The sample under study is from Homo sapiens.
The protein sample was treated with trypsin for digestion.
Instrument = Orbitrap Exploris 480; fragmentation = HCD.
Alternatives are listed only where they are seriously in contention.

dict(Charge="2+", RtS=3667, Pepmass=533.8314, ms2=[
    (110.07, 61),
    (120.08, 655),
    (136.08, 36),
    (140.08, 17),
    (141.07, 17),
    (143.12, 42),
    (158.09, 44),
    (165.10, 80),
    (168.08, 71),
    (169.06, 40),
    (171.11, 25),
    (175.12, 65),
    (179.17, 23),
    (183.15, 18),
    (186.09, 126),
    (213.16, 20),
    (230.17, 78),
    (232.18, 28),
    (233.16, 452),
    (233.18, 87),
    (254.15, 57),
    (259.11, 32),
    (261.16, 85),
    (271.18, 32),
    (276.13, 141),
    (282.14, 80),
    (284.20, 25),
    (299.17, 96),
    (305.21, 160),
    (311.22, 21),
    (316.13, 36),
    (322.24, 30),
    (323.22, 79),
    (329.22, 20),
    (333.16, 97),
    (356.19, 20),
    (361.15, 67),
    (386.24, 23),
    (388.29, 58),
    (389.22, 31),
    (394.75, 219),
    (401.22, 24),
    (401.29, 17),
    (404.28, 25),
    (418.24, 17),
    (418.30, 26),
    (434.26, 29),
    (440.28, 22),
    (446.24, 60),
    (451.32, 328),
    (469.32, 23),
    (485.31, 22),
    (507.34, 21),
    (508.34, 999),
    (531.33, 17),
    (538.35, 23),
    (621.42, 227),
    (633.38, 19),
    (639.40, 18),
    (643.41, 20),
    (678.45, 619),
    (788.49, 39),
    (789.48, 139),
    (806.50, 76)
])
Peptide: LFQGLGK(+304.21)
How sure: 98%
Runners-up: none in contention
Modifications: a TMTpro tag on K7
Chemical formula: C44[13C]7H84N10[15N]2O12
Intensity explained: 72%
Bonds covered: 5 of 6
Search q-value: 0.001
Source protein: Insulin-like growth factor-binding protein complex acid labile subunit (IGFALS, P35858)
Location: 453-459
Measured neutral mass: 1065.648 Da
Order taken from the database: L1-F2
Peaks accounted for: 120.08 immonium F, 143.12 internal-GL-CO, 158.09 internal-QG-CO, 171.11 internal-GL, 186.09 internal-QG, 233.16 a2, 261.16 b2, 276.13 internal-FQ, 299.17 internal-QGL, 305.21 intact tag, 333.16 internal-FQG, 356.19 internal-QGLG, 389.22 b3, 418.24 a4, 446.24 b4, 451.32 y1, 508.34 y2, 621.42 y3, 678.45 y4, 789.48 y5-NH3, 806.50 y5